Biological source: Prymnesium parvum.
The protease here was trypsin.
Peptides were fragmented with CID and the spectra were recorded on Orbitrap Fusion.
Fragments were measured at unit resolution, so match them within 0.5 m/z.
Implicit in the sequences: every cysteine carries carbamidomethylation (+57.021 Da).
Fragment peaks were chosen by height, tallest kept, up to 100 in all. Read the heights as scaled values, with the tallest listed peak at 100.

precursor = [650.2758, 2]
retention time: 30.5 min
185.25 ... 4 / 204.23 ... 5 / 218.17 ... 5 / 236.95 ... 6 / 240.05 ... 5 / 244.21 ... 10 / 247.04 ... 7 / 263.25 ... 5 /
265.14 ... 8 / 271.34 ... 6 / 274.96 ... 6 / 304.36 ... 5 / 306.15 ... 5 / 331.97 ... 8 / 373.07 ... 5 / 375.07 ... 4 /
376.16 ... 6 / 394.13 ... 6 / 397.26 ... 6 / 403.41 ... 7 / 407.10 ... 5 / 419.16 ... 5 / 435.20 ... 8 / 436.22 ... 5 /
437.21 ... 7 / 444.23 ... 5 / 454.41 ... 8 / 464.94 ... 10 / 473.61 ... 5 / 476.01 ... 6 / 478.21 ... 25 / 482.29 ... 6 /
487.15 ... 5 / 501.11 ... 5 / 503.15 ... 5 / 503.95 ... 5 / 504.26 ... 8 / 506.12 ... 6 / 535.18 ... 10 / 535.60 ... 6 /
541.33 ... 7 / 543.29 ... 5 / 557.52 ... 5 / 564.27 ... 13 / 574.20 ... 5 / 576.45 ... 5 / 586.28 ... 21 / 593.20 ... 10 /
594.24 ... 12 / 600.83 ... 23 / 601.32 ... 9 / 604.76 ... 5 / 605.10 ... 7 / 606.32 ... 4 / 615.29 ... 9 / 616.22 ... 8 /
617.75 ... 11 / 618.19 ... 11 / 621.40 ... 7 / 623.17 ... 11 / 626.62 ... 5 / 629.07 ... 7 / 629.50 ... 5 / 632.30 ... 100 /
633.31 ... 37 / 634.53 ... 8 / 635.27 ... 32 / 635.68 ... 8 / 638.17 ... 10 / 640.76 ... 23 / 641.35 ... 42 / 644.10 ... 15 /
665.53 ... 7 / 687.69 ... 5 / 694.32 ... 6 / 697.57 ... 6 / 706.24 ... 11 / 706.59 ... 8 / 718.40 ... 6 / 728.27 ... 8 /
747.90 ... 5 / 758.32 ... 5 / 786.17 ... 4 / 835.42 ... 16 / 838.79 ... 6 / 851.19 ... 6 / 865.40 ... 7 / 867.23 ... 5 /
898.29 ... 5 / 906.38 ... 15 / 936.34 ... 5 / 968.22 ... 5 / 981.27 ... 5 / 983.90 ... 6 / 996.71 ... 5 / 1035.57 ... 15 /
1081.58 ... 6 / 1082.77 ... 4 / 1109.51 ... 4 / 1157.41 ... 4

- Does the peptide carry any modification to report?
  No reportable modification.

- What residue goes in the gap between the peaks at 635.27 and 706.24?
  A gap of 70.97 fits alanine (A), residue mass 71.04.

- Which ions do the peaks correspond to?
  m/z 204.23: y2
m/z 247.04: b2-H2O
m/z 265.14: b2
m/z 376.16: b3-H2O
m/z 394.13: b3
m/z 435.20: y4
m/z 437.21: a4
m/z 564.27: y5
m/z 594.24: b5
m/z 618.19: y6-NH3
m/z 635.27: y6
m/z 641.35: parent-H2O++
m/z 706.24: y7
m/z 835.42: y8
m/z 865.40: b8
m/z 906.38: y9
m/z 936.34: b9
m/z 1035.57: y10

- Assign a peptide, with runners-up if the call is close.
    YTEAEAAEACGK 0.99

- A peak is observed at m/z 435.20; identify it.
  The ion at m/z 435.20 is y4, corresponding to the last 4 residues (ACGK), charge 1+.

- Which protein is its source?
  Fe2OG dioxygenase domain-containing protein (AB1Y20_011153, A0AB34IMI5), residues 165 to 176.